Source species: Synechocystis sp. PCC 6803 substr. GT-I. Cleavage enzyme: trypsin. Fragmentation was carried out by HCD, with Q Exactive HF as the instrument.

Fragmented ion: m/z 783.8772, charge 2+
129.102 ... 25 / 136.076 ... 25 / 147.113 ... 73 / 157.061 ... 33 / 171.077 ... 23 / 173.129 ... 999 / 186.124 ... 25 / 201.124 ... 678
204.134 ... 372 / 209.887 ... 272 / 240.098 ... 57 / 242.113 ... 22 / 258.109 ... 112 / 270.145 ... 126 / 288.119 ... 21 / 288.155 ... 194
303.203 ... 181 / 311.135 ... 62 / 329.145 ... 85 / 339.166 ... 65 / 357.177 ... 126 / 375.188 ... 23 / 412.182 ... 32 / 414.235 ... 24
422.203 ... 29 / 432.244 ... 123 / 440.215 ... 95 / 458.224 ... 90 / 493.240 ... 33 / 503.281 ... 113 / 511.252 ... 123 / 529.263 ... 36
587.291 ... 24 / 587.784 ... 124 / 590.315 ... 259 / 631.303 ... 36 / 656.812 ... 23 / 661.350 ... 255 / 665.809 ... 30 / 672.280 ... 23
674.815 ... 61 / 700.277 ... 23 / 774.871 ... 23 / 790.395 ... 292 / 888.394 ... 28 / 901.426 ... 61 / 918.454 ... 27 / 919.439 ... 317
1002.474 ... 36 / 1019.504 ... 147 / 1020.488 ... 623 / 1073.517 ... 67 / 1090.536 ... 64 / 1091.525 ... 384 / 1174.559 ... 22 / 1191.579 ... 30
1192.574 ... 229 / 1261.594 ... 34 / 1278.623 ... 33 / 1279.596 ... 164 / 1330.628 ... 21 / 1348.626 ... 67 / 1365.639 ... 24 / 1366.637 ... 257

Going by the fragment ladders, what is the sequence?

The precursor ion (m/z 783.8772, charge 2+) has a neutral mass of 1565.740 Da.

y ladder, starting at 19.018 for water plus a proton, read from the C-terminus:
y1 147.113: +128.095 = K
y2 204.134: +57.021 = G
y3 303.203: +99.069 = V
y4 432.244: +129.041 = E
y5 503.281: +71.037 = A
y6 590.315: +87.034 = S
y7 661.350: +71.035 = A
y8 790.395: +129.045 = E
y9 919.439: +129.044 = possibly E
y10 1020.488: +101.049 = T
y11 1091.525: +71.037 = A
y12 1192.574: +101.049 = T
y13 1279.596: +87.022 = S
y14 1366.637: +87.041 = S
Step from the final y ion to the whole peptide (MH+): 200.11 = tentatively L/I + S, or T + V, order unknown

From a start of one proton (1.007), the b ions read from the N-terminal end:
b2 201.124: +200.117 = tentatively L/I + S, or T + V, order unknown
b3 288.155: +87.031 = S
b4 375.188: +87.033 = S

So far the sequence reads [200.117]SSTAT[129.044]EASAEVGK, with masses in place of the unread parts.

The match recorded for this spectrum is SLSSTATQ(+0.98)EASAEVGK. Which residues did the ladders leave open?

SL weighs 200.116, for the gap of 200.117.
Q(+0.98) weighs 129.043, for the gap of 129.044.
The peptide's calculated mass is 1565.742 Da.

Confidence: 98%
Marked peaks:
a(2) 173.129
b(2) 201.124
y(10) 1020.488
y(11) 1091.525
y(2) 204.134
y(9) 919.439
y(8) 790.395
y(6) 590.315
y(14) 1366.637
y(7) 661.350
y(12) 1192.574
b(3) 288.155
y(3) 303.203
y(13) 1279.596
b(4)-H2O 357.177
b(3)-H2O 270.145
y(12)-H2O 2+ 587.784
y(4) 432.244
y(5) 503.281
b(5)-H2O 458.224
y(1) 147.113
y(14)-H2O 1348.626
y(11)-H2O 1073.517
y(14)-H2O 2+ 674.815
y(9)-H2O 901.426
b(6)-H2O 529.263
y(13)-H2O 2+ 631.303
y(10)-H2O 1002.474
y(13)-H2O 1261.594
b(9)-H2O 888.394
y(2)-H2O 186.124
y(1)-H2O 129.102
y(4)-H2O 414.235
precursor-H2O 2+ 774.871
b(4) 375.188
y(12)-H2O 1174.559
int(EAS) 288.119